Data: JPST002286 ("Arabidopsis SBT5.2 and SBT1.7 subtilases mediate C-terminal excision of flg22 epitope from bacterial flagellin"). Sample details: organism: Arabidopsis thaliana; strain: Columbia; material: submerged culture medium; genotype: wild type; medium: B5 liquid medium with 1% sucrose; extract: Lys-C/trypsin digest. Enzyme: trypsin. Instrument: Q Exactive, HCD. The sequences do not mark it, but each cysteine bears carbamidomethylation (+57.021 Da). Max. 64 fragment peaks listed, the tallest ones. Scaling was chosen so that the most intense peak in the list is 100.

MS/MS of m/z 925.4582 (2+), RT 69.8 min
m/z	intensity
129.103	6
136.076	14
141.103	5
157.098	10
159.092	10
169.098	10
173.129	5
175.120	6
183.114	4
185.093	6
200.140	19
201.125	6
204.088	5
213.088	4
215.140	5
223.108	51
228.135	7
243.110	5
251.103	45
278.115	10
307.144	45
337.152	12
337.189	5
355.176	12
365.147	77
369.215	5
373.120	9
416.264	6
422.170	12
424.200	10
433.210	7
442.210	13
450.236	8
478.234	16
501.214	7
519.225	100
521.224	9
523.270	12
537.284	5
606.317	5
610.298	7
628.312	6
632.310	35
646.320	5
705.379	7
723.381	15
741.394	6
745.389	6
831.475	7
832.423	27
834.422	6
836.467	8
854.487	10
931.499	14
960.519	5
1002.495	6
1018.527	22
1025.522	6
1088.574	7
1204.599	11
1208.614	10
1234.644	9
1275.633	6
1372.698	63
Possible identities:
1. SYNLPAWSVSILPDCK	99%
Molecular formula: C84H128N20O25S; Intensity explained: 78%; Cleavages seen: 13 of 15; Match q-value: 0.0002; Observed mass: 1848.902 Da; Stretches of unproven order: S1-Y2, C15-K16
Fragment matches: 129.103 is y1-H2O+, 136.076 is Y immonium, 141.103 is internal PA-CO, 159.092 is W immonium, 169.098 is internal PA, 173.129 is internal SI-CO, 183.114 is internal SI-H2O, 185.093 is internal PD-CO, 200.140 is internal NL-CO, 201.125 is internal SI, 213.088 is internal PD, 223.108 is a2+, 228.135 is internal NL, 251.103 is b2+, 278.115 is internal YN, 307.144 is y2+, 337.152 is a3+, 355.176 is internal PAW, 365.147 is b3+, 373.120 is internal PDC, 422.170 is y3+, 442.210 is internal PAWS, 450.236 is a4+, 478.234 is b4+, 501.214 is y4-H2O+, 519.225 is y4+, 628.312 is b6-H2O+, 632.310 is y5+, 646.320 is b6+, 745.389 is y6+, 832.423 is y7+, 931.499 is y8+, 1018.527 is y9+, 1204.599 is y10+, 1275.633 is y11+, 1372.698 is y12+